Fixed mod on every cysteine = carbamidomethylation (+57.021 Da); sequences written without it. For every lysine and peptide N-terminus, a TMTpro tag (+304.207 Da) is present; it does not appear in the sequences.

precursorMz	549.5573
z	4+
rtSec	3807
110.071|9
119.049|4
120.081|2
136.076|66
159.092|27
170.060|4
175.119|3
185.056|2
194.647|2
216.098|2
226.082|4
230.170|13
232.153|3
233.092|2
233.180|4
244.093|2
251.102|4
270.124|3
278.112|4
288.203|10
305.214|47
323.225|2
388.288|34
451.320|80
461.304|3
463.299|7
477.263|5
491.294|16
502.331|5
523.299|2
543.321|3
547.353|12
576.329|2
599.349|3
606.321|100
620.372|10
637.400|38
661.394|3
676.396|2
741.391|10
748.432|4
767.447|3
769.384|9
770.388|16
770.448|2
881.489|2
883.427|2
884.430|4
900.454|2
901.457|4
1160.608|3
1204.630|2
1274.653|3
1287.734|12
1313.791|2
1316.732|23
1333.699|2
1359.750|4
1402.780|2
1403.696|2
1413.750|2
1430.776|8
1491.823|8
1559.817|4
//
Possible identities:
#1 WDYNKNEWK (near certain)
Elemental formula: C84[13C]21H154N18[15N]6O26; Theoretical neutral mass: 2194.1993 Da; Bonds covered: 6 of 8; Order not fixed by the main ion series: K5-E7
Fragment matches: 136.076 Imm-Y, 159.092 Imm-W, 216.098 int NE-CO, 226.082 int NE-H2O, 244.093 int NE, 278.112 int YN, 305.214 cleaved tag, 451.320 y(1), 463.299 a(1), 491.294 b(1), 547.353 int NK, 606.321 b(2), 620.372 y(2)-NH3, 637.400 y(2), 661.394 int NKN, 676.396 int KNE, 741.391 a(3), 748.432 y(3)-H2O, 769.384 b(3), 883.427 b(4)

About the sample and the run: Sample source (organism): Rattus norvegicus. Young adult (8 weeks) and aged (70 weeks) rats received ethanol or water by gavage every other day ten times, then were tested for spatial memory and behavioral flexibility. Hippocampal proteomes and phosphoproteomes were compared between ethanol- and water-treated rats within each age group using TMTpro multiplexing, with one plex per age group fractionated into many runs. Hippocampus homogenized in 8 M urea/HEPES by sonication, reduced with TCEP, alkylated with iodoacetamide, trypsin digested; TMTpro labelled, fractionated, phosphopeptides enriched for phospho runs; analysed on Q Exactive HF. Peptides were produced with trypsin as the protease. The experiment used Q Exactive HF as its mass spectrometer.